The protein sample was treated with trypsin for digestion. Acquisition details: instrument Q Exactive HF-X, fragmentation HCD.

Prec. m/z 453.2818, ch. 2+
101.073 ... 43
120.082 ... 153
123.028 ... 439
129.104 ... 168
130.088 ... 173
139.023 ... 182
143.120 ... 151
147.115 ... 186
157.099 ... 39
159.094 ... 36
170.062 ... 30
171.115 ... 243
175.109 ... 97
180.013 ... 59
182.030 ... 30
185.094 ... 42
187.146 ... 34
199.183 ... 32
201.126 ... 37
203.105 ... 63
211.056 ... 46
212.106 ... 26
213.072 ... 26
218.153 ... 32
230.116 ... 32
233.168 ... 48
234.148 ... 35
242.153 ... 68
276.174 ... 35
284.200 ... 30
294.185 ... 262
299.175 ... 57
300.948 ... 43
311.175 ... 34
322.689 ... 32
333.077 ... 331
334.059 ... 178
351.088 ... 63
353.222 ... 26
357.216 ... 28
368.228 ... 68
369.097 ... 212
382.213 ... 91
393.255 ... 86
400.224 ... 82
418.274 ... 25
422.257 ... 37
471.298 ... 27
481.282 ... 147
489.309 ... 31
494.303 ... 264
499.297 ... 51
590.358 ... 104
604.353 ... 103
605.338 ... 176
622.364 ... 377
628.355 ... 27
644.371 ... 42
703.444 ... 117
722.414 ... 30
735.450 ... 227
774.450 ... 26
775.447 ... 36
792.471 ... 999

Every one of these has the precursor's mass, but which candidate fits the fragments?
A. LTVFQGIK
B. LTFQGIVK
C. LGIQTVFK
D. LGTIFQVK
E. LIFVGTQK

C. b and y ions that find a matching peak: 2 for A, 2 for B, 10 for C, 5 for D and 2 for E.

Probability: 99%
What each peak is: 147.115: y1, 294.185: y2, 393.255: y3, 494.303: y4, 622.364: y5, 735.450: y6, 368.228: y6++, 792.471: y7, 171.115: b2, 284.200: b3, 129.104: y1-H2O, 130.088: y1-NH3, 276.174: y2-H2O, 604.353: y5-H2O, 605.338: y5-NH3, 775.447: y7-NH3, 143.120: a2, 201.126: internal TV, 212.106: internal QT-H2O, 230.116: internal QT, 242.153: internal IQ, 299.175: internal GIQ, 400.224: internal GIQT, 101.073: imm Q, 120.082: imm F